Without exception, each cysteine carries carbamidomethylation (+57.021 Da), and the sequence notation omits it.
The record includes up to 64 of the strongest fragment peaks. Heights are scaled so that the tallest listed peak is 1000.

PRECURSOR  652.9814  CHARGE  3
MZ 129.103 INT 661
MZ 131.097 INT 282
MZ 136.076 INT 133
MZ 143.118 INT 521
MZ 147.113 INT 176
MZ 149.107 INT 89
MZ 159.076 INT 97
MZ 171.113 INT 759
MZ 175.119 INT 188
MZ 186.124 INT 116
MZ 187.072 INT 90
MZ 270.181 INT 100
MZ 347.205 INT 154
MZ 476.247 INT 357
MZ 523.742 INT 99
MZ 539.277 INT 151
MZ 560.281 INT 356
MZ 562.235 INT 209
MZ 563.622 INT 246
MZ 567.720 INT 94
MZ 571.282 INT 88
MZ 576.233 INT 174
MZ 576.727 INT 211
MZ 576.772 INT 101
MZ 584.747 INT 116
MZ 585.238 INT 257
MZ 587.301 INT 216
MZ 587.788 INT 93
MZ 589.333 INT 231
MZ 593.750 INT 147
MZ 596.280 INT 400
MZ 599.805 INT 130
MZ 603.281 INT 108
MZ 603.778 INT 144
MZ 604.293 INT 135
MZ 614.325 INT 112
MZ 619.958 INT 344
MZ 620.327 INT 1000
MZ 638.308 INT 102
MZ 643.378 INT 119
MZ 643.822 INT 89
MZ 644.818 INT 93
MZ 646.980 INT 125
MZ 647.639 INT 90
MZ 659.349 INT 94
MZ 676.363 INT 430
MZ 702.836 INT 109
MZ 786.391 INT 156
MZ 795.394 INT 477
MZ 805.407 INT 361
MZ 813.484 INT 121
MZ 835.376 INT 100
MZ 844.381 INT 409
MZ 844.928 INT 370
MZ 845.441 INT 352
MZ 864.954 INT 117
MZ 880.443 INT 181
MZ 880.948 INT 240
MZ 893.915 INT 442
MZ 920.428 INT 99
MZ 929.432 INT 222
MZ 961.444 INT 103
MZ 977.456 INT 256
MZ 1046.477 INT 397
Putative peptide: VAVGKETKS(+79.97)GDESIETAR
Assignment confidence: secure, 98%
Theoretical neutral mass: 1955.9201 Da | Precursor error: +1.2 ppm | Matched intensity: 64% | Bond coverage: 12 of 17 | Protein: Protein MODIFIER OF SNC1 1 (MOS1, Q9SB63) | Protein positions: 875-892 | Residues the ladder does not order: G4-K8, T16-A17
Peak labels: y1 (175.119), y3 (347.205), y4 (476.247), y5 (589.333), y6 (676.363), y7 (805.407), y8 (920.428), y9 (977.456), y15(2+) (844.381), y16(2+) (893.915), y16(3+) (596.280), y17(2+) (929.432), y17(3+) (619.958), b2 (171.113), b3 (270.181), b8 (813.484), b11(2+) (576.772), y10-98 (1046.477), y10-98(2+) (523.742), y11-98(2+) (587.788), y12-98(2+) (638.308), y13-98(2+) (702.836), y15-98(2+) (795.394), y15-18(2+) (835.376), y16-98(2+) (844.928), y17-98(2+) (880.443), a2 (143.118), p-98(3+) (620.327), p-18(3+) (646.980), int GK (186.124), y16-98(2+) M+1 (845.441), y17-98(2+) M+1 (880.948)

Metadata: The sample analysed here came from Arabidopsis thaliana. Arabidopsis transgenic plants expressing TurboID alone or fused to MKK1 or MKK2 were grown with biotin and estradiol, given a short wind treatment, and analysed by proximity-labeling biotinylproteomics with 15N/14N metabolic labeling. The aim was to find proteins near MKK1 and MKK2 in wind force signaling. Recorded for this sample: material: aerial parts; treatment: wind 4 m/s for 5 min; genotype: MKK1-TurboID transgenic. Data were collected on Orbitrap Fusion Lumos.